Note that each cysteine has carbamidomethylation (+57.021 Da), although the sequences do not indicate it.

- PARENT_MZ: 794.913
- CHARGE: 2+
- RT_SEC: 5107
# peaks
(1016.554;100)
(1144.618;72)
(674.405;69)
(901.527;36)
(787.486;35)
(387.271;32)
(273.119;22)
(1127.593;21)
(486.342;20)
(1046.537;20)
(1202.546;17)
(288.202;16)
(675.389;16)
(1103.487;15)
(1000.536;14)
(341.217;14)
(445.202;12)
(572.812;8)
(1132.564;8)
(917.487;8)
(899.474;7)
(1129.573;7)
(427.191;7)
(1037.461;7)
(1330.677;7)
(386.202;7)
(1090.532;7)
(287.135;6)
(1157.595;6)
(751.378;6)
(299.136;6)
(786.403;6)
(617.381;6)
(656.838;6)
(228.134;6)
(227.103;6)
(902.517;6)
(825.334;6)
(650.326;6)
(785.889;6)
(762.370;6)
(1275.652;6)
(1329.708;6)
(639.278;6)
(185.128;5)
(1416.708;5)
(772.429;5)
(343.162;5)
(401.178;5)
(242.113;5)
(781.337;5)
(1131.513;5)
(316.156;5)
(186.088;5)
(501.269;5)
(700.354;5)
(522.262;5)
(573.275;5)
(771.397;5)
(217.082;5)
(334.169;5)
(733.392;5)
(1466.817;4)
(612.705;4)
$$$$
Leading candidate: ATSGQQN[Deamidated]NIGMVVIR
P(correct): 75%
Alternatives: ATSGQQNN[Deamidated]IGMVVIR (prob. 20%)
Too few site-determining ions to place the modification firmly.
Species: Homo sapiens; Neutral mass: 1587.811 Da
Fragment annotation, assuming the first: 288.202 y2, 387.271 y3, 486.342 y4, 617.381 y5, 674.405 y6, 787.486 y7, 901.527 y8, 1016.554 y9, 1144.618 y10, 572.812 y10++, 1329.708 y12, 1416.708 y13, 445.202 b5, 1103.487 b11, 1202.546 b12, 1127.593 y10-NH3, 656.838 y12-NH3++, 700.354 y13-NH3++, 242.113 b3-H2O, 299.136 b4-H2O, 427.191 b5-H2O, 785.889 precursor-H2O++, 786.403 precursor-NH3++, 186.088 internal GQ, 228.134 internal NI, 273.119 internal SGQ, 343.162 internal N[Deamidated]NI, 401.178 internal SGQQ

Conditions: Source species: Homo sapiens. Sample details: run type: fraction series; material: cell lysate tryptic digest; method: 2D SCX-RP UHPLC-MS/MS, long gradients; fraction: SCX 10 mM salt step. Method used for fragmentation: HCD.